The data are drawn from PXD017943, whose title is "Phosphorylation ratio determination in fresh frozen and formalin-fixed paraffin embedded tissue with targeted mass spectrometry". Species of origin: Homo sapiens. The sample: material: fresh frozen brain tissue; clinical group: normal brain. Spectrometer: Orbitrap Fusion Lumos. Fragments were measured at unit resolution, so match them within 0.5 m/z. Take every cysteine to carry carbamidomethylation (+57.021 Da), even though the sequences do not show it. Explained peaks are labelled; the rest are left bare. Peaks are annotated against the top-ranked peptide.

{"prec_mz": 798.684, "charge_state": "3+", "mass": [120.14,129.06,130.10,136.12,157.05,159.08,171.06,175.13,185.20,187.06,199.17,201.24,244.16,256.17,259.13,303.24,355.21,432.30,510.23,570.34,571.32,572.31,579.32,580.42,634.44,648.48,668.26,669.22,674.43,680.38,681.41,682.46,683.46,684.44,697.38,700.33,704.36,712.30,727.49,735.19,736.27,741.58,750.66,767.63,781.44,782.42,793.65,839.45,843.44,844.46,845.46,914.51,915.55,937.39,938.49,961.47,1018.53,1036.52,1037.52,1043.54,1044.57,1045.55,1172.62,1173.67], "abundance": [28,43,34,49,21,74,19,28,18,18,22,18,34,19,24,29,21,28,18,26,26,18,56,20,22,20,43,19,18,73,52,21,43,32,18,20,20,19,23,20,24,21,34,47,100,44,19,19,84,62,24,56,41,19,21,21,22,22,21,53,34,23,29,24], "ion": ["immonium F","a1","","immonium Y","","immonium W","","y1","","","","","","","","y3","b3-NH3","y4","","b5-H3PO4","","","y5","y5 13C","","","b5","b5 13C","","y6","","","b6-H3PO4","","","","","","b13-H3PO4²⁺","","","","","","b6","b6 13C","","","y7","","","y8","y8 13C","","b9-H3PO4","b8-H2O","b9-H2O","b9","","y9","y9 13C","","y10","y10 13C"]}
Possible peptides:
* RQST[Phospho]DLPTGWEEAYTFEGAR: 50%
* RQS[Phospho]TDLPTGWEEAYTFEGAR: 50%
The site of the modification is ambiguous.
Source protein: Pleckstrin homology domain-containing family A member 5 (PLEKHA5, Q9HAU0); Taxon: Homo sapiens